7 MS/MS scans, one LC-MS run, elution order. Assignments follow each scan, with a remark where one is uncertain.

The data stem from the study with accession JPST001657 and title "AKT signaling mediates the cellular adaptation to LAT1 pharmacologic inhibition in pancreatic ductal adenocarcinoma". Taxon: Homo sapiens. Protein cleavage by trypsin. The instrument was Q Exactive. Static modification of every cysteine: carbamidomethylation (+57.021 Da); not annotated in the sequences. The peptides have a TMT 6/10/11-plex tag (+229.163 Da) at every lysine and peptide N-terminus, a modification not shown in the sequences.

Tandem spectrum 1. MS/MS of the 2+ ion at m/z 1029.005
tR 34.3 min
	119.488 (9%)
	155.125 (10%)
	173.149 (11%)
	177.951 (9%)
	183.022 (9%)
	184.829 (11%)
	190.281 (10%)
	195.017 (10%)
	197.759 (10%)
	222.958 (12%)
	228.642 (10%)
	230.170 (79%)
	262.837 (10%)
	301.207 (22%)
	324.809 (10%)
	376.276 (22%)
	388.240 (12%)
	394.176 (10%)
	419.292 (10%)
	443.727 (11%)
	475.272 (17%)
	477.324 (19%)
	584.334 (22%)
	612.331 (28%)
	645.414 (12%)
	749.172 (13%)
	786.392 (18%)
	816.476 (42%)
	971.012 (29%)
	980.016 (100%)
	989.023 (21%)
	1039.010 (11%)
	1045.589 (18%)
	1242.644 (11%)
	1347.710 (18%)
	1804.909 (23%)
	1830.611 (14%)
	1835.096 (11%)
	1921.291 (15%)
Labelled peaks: y1 +K = 376.276 | y2 +T = 477.324 | b1 +A = 301.207 | b2 +S = 388.240 | b3 +S = 475.272 | b4 +H = 612.331 | b6 +SS = 786.392 | y4-H3PO4 = 645.414 | y7-H3PO4 = 816.476 | y9-H3PO4 = 1045.589 | y12-H3PO4 = 1347.710 | a4 = 584.334 | prec-H3PO4^2+ = 980.016 | intact tag = 230.170
Possible peptides:
  ASSHSSQTQGGGS[Phospho]VTK - highly likely, 95%
Elemental formula: C75[13C]8H140N23[15N]2O33P
Matched intensity: 58%
Residues the ladder does not order: Q7-V14

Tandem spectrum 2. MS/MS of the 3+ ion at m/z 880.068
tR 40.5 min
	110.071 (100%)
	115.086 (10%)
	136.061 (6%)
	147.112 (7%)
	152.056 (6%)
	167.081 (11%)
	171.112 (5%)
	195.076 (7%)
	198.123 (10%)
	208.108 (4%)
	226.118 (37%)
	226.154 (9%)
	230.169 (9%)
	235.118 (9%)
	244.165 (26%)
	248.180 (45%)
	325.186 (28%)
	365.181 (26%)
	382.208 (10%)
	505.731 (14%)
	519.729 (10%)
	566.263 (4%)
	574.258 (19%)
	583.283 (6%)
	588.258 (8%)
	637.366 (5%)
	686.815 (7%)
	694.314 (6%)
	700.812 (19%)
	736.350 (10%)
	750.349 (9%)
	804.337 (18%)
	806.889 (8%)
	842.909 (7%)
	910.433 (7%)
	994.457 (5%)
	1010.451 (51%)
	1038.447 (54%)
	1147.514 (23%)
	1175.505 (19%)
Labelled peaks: -
Possible peptides: unassigned

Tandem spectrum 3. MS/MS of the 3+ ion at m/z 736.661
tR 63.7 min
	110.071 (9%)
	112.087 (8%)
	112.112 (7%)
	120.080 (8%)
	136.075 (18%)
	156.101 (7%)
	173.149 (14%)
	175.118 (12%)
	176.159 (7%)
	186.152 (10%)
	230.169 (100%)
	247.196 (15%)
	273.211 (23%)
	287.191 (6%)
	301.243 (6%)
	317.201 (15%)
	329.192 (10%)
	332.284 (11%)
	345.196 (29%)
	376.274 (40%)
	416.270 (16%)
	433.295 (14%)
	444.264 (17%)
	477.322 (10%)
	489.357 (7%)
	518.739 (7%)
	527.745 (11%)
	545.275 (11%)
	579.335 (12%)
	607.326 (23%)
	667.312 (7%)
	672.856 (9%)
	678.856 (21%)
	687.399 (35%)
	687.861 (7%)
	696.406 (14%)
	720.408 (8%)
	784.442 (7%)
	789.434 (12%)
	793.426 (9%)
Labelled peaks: -
Possible peptides: no reliable match

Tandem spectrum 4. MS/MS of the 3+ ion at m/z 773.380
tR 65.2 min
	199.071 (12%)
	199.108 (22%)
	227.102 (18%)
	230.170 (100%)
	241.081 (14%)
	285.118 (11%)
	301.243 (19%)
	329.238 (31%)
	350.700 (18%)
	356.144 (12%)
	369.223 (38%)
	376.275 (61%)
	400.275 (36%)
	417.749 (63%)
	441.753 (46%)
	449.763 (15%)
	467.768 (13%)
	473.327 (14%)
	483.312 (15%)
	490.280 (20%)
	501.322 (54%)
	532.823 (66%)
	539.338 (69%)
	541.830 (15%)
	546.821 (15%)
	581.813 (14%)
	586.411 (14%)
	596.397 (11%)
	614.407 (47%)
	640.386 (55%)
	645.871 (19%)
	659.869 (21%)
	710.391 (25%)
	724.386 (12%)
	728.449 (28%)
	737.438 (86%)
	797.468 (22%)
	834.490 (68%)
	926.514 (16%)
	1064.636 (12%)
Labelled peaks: y1 +K = 376.275 | y2 +Y = 539.338 | y3 +T = 640.386 | y4 +P = 737.438 | y4^2+ = 369.223 | y5 +P = 834.490 | y5^2+ = 417.749 | b1 +V = 329.238 | b2 +A = 400.275 | b3 +T = 501.322 | b4 +L = 614.407 | b5 +N = 728.449 | b3-H2O = 483.312 | b4-H2O = 596.397 | b6-H3PO4 = 797.468 | b7-H3PO4 = 926.514 | a1 = 301.243 | a3 = 473.327 | a4 = 586.411 | internal PT = 199.108 | intact tag = 230.170
Possible peptides:
  VATLNS[Phospho]EEESDPPTYK - highly likely, 90%
  VATLNSEEES[Phospho]DPPTYK - less likely, 5%
The doubt is over which residue is modified.
Elemental formula: C92[13C]8H159N20[15N]2O38P
Matched intensity: 70%
Residues the ladder does not order: S6-D11

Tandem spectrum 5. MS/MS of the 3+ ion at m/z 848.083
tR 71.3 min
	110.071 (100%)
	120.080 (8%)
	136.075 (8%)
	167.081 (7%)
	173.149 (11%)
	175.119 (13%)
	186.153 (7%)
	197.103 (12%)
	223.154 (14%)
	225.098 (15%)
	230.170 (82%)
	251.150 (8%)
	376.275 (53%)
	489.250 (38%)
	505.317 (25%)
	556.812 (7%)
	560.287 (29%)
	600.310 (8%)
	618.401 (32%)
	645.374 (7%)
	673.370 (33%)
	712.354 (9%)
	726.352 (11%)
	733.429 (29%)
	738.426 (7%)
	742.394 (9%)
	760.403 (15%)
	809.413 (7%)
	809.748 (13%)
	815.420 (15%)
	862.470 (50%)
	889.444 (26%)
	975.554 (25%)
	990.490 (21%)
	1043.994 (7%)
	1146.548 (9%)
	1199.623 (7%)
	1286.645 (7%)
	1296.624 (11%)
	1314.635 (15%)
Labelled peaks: y1 +K = 376.275 | y2 +E = 505.317 | y3 +L = 618.401 | y4 +D = 733.429 | y5 +E = 862.470 | y6 +I = 975.554 | y7^2+ +H = 556.812 | b3 +GSD = 489.250 | b4 +A = 560.287 | b5 +L = 673.370 | b6 +S = 760.403 | b7 +E = 889.444 | b8 +T = 990.490 | b6-H2O = 742.394 | b10-H3PO4 = 1146.548 | a5 = 645.374 | prec-H3PO4^3+ = 815.420 | internal SH-CO = 197.103 | internal HI-CO = 223.154 | internal SH = 225.098 | internal HI = 251.150 | Imm-H = 110.071 | intact tag = 230.170
Possible peptides:
  GSDALSETSS[Phospho]VSHIEDLEK - about even, 40%
  GSDALSETSSVS[Phospho]HIEDLEK - less likely, 30%
  GSDALSETS[Phospho]SVSHIEDLEK - less likely, 25%
The doubt is over which residue is modified.

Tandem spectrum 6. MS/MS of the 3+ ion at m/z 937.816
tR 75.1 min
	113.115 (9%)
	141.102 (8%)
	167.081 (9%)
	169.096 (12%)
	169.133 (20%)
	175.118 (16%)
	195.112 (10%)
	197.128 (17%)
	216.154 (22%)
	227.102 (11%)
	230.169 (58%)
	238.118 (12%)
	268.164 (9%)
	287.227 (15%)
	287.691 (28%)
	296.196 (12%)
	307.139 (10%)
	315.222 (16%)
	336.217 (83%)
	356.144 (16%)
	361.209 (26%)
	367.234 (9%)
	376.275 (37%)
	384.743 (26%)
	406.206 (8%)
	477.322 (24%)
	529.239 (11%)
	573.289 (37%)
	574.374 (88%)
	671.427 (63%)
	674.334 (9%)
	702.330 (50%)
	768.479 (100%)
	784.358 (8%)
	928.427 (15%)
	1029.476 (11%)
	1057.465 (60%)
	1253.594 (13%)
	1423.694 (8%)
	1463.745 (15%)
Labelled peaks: y1 +K = 376.275 | y2 +T = 477.322 | y3 +P = 574.374 | y3^2+ = 287.691 | y4 +P = 671.427 | y4^2+ = 336.217 | y5 +P = 768.479 | y5^2+ = 384.743 | b1 +M = 361.209 | b3 +PD = 573.289 | b4 +E = 702.330 | b6 +PE = 928.427 | b7 +E = 1057.465 | b9 +PV = 1253.594 | b11 +VA = 1423.694 | a4 = 674.334 | a7 = 1029.476 | internal PA-CO = 141.102 | internal PA = 169.096 | internal PV-CO = 169.133 | internal PP = 195.112 | internal PV = 197.128 | internal EP = 227.102 | internal PAV = 268.164 | internal PVV = 296.196 | internal EPE = 356.144 | internal PVVA = 367.234 | intact tag = 230.169
Possible peptides:
  MPDEPEEPVVAVSS[Phospho]PAVPPPTK - more likely than not, 75%
  MPDEPEEPVVAVS[Phospho]SPAVPPPTK - less likely, 25%
The doubt is over which residue is modified.

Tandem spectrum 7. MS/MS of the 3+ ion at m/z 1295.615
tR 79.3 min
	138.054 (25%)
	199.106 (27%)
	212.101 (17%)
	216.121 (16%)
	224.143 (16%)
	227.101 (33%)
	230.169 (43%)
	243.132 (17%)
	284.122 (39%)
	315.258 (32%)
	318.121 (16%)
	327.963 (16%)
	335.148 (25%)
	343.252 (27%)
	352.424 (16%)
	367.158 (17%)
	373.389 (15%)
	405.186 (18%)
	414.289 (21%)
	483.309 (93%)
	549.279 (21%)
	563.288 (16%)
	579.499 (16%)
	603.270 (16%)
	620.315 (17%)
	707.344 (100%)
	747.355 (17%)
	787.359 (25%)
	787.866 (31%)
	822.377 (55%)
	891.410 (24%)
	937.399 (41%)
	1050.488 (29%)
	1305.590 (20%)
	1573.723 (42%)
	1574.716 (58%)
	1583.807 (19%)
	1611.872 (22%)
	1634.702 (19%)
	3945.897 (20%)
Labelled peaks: -
Possible peptides: not identified